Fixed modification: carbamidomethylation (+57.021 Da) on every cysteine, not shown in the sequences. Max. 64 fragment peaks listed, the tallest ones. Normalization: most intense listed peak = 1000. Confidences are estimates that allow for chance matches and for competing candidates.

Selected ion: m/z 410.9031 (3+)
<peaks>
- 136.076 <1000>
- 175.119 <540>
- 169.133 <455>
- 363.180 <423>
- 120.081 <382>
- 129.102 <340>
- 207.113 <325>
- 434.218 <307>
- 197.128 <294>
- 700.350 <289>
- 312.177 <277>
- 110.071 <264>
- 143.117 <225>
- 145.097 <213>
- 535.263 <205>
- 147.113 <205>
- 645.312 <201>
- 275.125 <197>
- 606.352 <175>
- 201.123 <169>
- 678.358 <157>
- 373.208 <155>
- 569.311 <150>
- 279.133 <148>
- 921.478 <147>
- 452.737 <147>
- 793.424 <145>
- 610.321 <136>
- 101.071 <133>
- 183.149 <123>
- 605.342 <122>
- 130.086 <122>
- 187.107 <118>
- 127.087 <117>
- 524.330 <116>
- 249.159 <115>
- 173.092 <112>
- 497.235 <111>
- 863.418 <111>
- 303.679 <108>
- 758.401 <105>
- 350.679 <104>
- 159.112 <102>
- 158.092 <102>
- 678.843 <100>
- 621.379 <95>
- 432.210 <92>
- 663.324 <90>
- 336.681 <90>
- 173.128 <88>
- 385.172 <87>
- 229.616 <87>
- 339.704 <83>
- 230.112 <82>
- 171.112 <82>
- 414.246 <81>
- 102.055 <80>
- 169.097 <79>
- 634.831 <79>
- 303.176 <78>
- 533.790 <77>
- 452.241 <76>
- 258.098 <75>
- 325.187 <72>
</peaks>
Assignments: 175.12 [y1] | 312.18 [y2] | 524.33 [y4] | 621.38 [y5] | 339.70 [y6^2+] | 793.42 [y7] | 921.48 [y8] | 373.21 [y10^3+] | 610.32 [b6] | 158.09 [y1-NH3] | 452.74 [y8-NH3^2+] | 183.15 [a2] | 101.07 [Imm-Q] | 110.07 [Imm-H]
Plausible peptides:
- LPVQN[+0.9840]GPIVHR (confidence 98%)
Molecular formula: C55H91N17O15; Error: -0.5 ppm; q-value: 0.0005; From protein: Synaptojanin-2-binding protein (Synj2bp, Q9D6K5); Location: 100-110; Organism: Mus musculus

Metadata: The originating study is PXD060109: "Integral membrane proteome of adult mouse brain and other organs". The specimen is from Mus musculus. Sample conditions: genotype: wild type; material: lung; extract: integral membrane fraction (carbonate-extracted); time: adult. Cleaved with trypsin.